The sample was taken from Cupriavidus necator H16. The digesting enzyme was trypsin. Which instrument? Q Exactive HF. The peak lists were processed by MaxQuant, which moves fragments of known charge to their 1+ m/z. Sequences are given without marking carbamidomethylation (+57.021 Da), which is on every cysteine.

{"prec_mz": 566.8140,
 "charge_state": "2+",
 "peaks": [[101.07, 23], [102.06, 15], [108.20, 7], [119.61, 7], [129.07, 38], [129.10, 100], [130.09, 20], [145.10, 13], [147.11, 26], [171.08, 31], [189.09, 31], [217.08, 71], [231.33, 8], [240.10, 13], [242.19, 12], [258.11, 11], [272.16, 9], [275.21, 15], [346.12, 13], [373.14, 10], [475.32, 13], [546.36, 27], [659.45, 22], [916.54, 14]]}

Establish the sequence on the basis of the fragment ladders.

The uncharged mass of the precursor at m/z 566.8140 (2+) is 1131.613 Da.

Reading the y ions from the C-terminus, with water plus a proton (19.018) as the start:
y1 147.11: +128.09 = K
y2 275.21: +128.10 = K
y4 475.32: +200.11 = possibly L/I + S, or T + V
y5 546.36: +71.04 = A
y6 659.45: +113.09 = L/I
y8 916.54: +257.09 = possibly C(+57.02) + P, or E + Q
Final y -> MH+: 216.08 = possibly D + T, or E + S

b ladder, read from the N-terminal end, beginning with a proton (1.007):
b2 217.08: +216.07 = possibly D + T, or E + S
b3 346.12: +129.04 = E

Between the cleavages of b 346.12 and y 659.45, by the precursor mass: 128.06 = Q

The steps fix [216.07 Da]EQLA[200.11 Da]KK, where a mass stands for residues that they leave open. Any L could be I.

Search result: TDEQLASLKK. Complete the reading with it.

216.07 = TD (calculated 216.075)
200.11 = SL (calculated 200.116)
Its calculated mass is 1131.614 Da, and the precursor gives 1131.613.

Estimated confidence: firm, 99%
Fragment ions: 129.10 [y1-H2O], 217.08 [b2], 189.09 [a2], 546.36 [y5], 147.11 [y1], 101.07 [imm Q], 659.45 [y6], 130.09 [y1-NH3], 102.06 [imm E], 275.21 [y2], 916.54 [y8], 346.12 [b3], 240.10 [internal-EQ-H2O], 475.32 [y4], 242.19 [internal-LK], 258.11 [internal-EQ], 373.14 [internal-DEQ]